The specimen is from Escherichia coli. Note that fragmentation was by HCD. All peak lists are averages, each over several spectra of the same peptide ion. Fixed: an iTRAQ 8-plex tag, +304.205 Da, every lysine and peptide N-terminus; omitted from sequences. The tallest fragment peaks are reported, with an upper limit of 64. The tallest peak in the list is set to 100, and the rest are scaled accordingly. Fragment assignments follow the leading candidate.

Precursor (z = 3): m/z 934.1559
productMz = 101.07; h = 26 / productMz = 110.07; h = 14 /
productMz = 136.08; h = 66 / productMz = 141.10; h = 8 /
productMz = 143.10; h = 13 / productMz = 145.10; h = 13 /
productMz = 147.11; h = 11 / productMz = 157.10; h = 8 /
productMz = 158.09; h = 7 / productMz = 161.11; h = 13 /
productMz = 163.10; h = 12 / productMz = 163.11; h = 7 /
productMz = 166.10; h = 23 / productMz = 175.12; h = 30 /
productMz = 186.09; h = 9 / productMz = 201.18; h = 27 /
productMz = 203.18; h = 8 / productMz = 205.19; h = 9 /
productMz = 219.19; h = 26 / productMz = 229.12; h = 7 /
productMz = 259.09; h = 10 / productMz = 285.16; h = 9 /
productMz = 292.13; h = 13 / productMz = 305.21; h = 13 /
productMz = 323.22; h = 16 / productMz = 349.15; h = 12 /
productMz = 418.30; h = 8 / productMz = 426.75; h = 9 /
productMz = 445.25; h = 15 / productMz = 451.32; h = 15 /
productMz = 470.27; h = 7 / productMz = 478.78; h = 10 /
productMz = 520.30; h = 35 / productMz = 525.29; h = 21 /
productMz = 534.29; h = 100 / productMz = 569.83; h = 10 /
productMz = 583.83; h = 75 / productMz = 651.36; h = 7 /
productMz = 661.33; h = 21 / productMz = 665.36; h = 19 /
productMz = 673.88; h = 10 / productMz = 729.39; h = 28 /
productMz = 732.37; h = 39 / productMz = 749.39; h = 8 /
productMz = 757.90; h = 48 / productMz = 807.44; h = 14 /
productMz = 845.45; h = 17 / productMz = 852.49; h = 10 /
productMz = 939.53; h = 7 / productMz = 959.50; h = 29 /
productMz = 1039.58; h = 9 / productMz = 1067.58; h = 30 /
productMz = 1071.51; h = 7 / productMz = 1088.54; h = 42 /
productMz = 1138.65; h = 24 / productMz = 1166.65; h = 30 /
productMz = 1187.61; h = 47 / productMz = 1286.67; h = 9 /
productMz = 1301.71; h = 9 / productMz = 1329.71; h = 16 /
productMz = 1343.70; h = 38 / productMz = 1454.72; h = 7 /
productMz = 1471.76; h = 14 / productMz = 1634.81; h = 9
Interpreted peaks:
101.07	immonium Q
136.08	immonium Y
157.10	int GV
158.09	y1-NH3
175.12	y1
186.09	int QG
229.12	int VE
285.16	int QGV
292.13	int YQ
305.21	whole tag
349.15	int YQG
426.75	b4++
445.25	y4
470.27	b5++
525.29	b6-H2O++
534.29	b6++
583.83	b7++
661.33	y6
665.36	b8++
729.39	b9++
732.37	y7
749.39	b10-NH3++
757.90	b10++
807.44	b11++
845.45	y8
852.49	b4
939.53	b5
959.50	y9
1039.58	a6
1067.58	b6
1071.51	y10-NH3
1088.54	y10
1138.65	a7
1166.65	b7
1187.61	y11
1286.67	y12
1301.71	a8
1329.71	b8
1343.70	y13
1454.72	y14-NH3
1471.76	y14
1634.81	y15
Possible sequences: {"RYVESQVYQGVVENLASEQAAR": "99%"}
PTMs: only the fixed ones
Elemental formula: C114[13C]7H194N35[15N]O40
Bond coverage: 15 of 21
Protein match: ATP synthase gamma chain (atpG, P0ABA6)
Order not fixed by the main ion series: R1-E4, S17-E18, Q19-A21